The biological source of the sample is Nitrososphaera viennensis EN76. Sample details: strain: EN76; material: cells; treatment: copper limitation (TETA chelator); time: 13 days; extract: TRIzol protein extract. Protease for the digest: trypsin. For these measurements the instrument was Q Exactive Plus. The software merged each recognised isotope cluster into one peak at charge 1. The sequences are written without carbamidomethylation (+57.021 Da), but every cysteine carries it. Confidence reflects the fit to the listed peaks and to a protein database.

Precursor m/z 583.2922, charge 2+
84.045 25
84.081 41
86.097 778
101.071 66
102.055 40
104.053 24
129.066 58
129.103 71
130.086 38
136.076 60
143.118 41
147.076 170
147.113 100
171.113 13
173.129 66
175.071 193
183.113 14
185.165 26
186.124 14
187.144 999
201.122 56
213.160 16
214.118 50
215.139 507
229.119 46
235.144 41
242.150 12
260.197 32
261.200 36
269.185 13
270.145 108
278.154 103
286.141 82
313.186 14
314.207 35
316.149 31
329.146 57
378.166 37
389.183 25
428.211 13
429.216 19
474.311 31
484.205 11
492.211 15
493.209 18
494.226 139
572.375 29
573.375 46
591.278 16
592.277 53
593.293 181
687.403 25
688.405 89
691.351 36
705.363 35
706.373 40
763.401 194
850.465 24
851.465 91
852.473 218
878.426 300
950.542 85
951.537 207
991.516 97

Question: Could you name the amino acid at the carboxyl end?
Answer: That is lysine (K).

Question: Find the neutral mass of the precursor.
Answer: 1164.570 Da, found by subtracting 1.00728 from the m/z and multiplying the difference by 2.

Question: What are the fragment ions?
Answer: 147.113 (y_1), 278.154 (y_2), 494.226 (y_4), 593.293 (y_5), 706.373 (y_6), 763.401 (y_7), 878.426 (y_8), 991.516 (y_9), 175.071 (b_2), 129.103 (y_1-H2O), 130.086 (y_1-NH3), 389.183 (y_3-H2O), 270.145 (b_3-H2O), 147.076 (a_2), 143.118 (internal GL-CO), 171.113 (internal GL), 173.129 (internal SL-CO), 183.113 (internal SL-H2O), 185.165 (internal LV-CO), 201.122 (internal SL), 213.160 (internal LV), 229.119 (internal LD), 286.141 (internal LDG), 316.149 (internal SLD), 84.045 (imm(E-H2O)), 84.081 (imm(K-NH3)), 86.097 (imm(L/I)), 102.055 (imm(E)), 104.053 (imm(M))

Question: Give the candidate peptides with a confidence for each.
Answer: SSLDGLVSEMK - 0.99

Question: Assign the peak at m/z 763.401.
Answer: For m/z 763.401, the assignment is y_7: the last 7 residues (GLVSEMK), charge 1+.

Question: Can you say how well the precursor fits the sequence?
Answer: The theoretical value, m/z 583.2921, yields a relative error of +0.2 ppm.

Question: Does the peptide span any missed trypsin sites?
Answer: The peptide contains none.